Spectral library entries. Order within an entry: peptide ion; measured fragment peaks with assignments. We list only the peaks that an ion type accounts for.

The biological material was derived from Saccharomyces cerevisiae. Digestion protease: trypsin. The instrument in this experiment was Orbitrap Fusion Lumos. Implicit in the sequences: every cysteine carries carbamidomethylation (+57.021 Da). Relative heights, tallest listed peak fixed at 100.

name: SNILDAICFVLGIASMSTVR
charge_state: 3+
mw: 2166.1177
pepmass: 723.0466
mz: [921.483,751.376,680.339,202.082,864.460,315.166,462.267,593.307,120.081,887.425,614.313,727.399,1133.568,407.175,175.119,375.234,1303.673,1280.706,428.249,1017.462,143.118,903.477,1440.737,1116.541,733.360,710.370,287.171,520.261,596.304,543.278,870.407,308.106,300.155,185.056,201.123,460.186,274.187,171.112,597.292,133.043,1286.656,709.385]
rel: [100,81,58,34,21,21,18,16,14,10,10,9,8,7,7,6,6,5,4,4,4,4,4,4,4,4,4,4,3,3,3,3,3,3,3,3,3,3,3,3,2,2]
label: ["y9","y7","y6","b2","y8","b3","y4","y5","immonium F","b8","b6","b7","b10","internal-CFV","y1","y3","b12","y12","b4","b9-17","internal-LG-28","y9-18","y13","b10-17","y7-18","b7-17","a3","internal-ICFV","b6-18","b5","b8-17","internal-CF","internal-LDA","b2-17","internal-TV","internal-DAIC","y2","internal-LG","b6-17","immonium C(cam)","b12-17","b7-18"]
Match probability: 99%

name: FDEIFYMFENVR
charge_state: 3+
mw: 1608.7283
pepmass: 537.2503
mz: [664.342,517.273,795.382,120.081,136.076,388.230,392.145,505.229,652.299,358.161,958.446,332.674,263.102,815.362,175.119,624.307,477.234,499.262,787.367,245.077,311.139,277.118,283.144,647.315,249.123,243.134,274.187,1105.513,235.108,371.204,261.159,390.202,646.332,634.287,215.139,487.219,372.190,424.223,391.161,500.249,946.400]
rel: [100,44,33,28,25,18,16,14,8,8,8,7,6,6,6,4,4,4,4,4,4,3,3,3,3,3,2,2,2,2,2,2,2,2,2,2,2,1,1,1,1]
label: ["y5","y4","y6","immonium F","immonium Y","y3","b3","b4","b5","internal-DEI","y7","y5^2","b2","b6","y1","a5","a4","y4-18","a6","internal-DE","internal-FY","internal-FE","internal-FY-28","y5-17","internal-FE-28","internal-EI","y2","y8","a2","y3-17","internal-IF","internal-EIF","y5-18","b5-18","internal-EI-28","b4-18","internal-EIF-18","internal-IFY","internal-FEN","y4-17","b7"]
Match probability: 99%

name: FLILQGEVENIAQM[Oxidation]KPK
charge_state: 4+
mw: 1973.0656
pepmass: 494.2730
mz: [261.160,718.392,129.102,120.081,374.244,233.165,587.319,680.353,537.782,147.113,244.166,654.392,473.263,529.279,528.778]
rel: [100,92,77,75,72,60,54,51,40,31,30,28,28,27,26]
label: ["b2","y6","y1-18","immonium F","b3","a2","y10^2","y12^2","y9^2","y1","y2","b6-18","y8^2","y9-18^2 iso1","y9-18^2"]
Match probability: 99%